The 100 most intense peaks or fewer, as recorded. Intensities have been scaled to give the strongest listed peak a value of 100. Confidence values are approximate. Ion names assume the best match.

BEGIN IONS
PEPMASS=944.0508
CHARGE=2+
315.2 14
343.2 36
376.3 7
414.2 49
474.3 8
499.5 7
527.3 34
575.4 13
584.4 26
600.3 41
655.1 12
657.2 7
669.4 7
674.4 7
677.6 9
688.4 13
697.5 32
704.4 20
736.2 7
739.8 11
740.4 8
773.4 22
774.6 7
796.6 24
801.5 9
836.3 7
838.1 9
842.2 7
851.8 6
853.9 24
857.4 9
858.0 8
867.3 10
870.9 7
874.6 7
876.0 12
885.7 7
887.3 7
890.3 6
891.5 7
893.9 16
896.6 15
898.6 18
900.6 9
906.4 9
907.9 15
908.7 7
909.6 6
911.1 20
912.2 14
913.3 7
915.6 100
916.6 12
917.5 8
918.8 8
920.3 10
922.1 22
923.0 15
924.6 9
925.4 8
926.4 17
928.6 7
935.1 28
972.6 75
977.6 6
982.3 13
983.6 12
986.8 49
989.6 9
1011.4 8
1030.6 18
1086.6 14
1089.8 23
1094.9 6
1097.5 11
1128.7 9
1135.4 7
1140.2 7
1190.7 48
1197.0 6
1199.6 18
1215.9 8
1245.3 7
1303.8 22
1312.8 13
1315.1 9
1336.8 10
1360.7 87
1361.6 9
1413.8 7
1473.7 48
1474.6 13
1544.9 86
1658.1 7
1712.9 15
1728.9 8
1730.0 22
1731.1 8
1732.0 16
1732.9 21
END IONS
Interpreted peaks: 315.2 a1 | 343.2 b1 | 414.2 b2 | 474.3 y4 | 499.5 a3 | 527.3 b3 | 575.4 y5 | 584.4 b4 | 669.4 a5 | 688.4 y6 | 697.5 b5 | 801.5 y7 | 857.4 b6 | 898.6 y8-NH3 | 915.6 y8 | 916.6 y8+i | 935.1 p-H2O^2 | 972.6 b7 | 1030.6 y9 | 1086.6 b8 | 1190.7 y10 | 1199.6 b9 | 1303.8 y11 | 1312.8 b10 | 1360.7 y12 | 1361.6 y12+i | 1413.8 b11 | 1473.7 y13 | 1474.6 y13+i | 1544.9 y14 | 1712.9 b14
Interpretation: (tmt)-IALGLC(cam)DNLLTSVIR, probability 99%
Formula: C80[13C]4H148N21[15N]O24S | Share of listed intensity explained: 52% | Bonds covered: 12 of 14 | Precursor neutral mass: 1886.087 Da

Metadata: The sample under study is from Saccharomyces cerevisiae. Conditions of this sample: run type: fraction series; method: TMT 2-plex, multinotch SPS-MS3, Orbitrap Fusion; fraction: super-fraction 6. The fragment scans are low resolution (about ±0.5 m/z).